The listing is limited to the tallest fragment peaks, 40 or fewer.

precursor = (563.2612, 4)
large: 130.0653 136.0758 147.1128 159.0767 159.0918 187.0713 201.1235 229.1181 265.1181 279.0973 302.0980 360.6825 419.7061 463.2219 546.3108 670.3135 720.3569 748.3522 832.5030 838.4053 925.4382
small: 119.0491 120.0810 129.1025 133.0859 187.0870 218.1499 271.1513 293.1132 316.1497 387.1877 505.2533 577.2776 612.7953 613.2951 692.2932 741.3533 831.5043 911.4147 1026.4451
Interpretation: NRFSGWYDADLSPAGHEEAK
Confidence in the match: confident
Monoisotopic mass: 2249.0138 Da
Precursor error: +0.9 ppm
Source protein: Phosphoglycerate mutase 1 (PGAM1, P18669)
Residues: 20-39
Species: Homo sapiens
Observed mass: 2249.016 Da
Order not fixed by the main ion series: N1-R2, F3-S4, G5-W6, D10-L11, H16-E18
Fragment ions: 147.1128 y1, 218.1499 y2, 613.2951 y5, 670.3135 y6, 741.3533 y7, 838.4053 y8, 419.7061 y8²⁺, 925.4382 y9, 463.2219 y9²⁺, 577.2776 y11²⁺, 612.7953 y12²⁺, 271.1513 b2, 505.2533 b4, 748.3522 b6, 911.4147 b7, 1026.4451 b8, 129.1025 y1-H2O, 201.1235 y2-NH3, 720.3569 a6, 159.0767 int(DA-CO), 187.0713 int(DA), 229.1181 int(DL), 279.0973 int(YD), 302.0980 int(DAD), 316.1497 int(DLS), 387.1877 int(ADLS), 120.0810 immonium F, 136.0758 immonium Y, 159.0918 immonium W

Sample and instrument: The sample analysed here came from Homo sapiens. Sample details: method: Q Exactive, LC-MS/MS. Precursor fragmentation: HCD.